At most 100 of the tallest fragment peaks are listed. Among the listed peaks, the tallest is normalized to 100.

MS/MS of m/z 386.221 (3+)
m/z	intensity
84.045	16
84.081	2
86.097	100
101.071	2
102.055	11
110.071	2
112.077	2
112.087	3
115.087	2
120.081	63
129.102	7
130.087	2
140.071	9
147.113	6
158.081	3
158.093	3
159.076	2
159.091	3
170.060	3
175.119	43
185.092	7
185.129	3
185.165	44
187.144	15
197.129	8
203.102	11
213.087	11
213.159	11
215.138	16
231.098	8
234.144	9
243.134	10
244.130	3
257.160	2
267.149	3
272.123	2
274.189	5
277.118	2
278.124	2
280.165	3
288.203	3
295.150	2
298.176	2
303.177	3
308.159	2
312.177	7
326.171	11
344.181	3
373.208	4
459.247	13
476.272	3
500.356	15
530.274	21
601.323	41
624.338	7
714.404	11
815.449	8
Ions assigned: {"y1": 175.119, "y2": 312.177, "y3": 459.247, "y4": 530.274, "y5": 601.323, "y6": 714.404, "y7": 815.449, "b2": 213.159, "y1-17": 158.093, "y2-17": 295.150, "a2": 185.165, "internal-IA": 185.129, "internal-TI-28": 187.144, "internal-TI-18": 197.129, "internal-ET-28": 203.102, "internal-ET-18": 213.087, "internal-TI": 215.138, "internal-ET": 231.098, "internal-IE": 243.134, "internal-IET-18": 326.171, "internal-IET": 344.181, "imm. E-18": 84.045, "imm. L/I": 86.097, "imm. E": 102.055, "imm. H": 110.071, "imm. R-17": 112.087, "imm. F": 120.081}
Top candidate: VIETIAAFHR 50%; or VLETIAAFHR 50%
Measured neutral mass: 1155.641 Da

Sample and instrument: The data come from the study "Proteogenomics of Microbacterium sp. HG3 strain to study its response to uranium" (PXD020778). The sample was prepared from Microbacterium sp. Sample conditions: strain: HG3. Digestion enzyme: trypsin. The measurements were made on Q Exactive HF.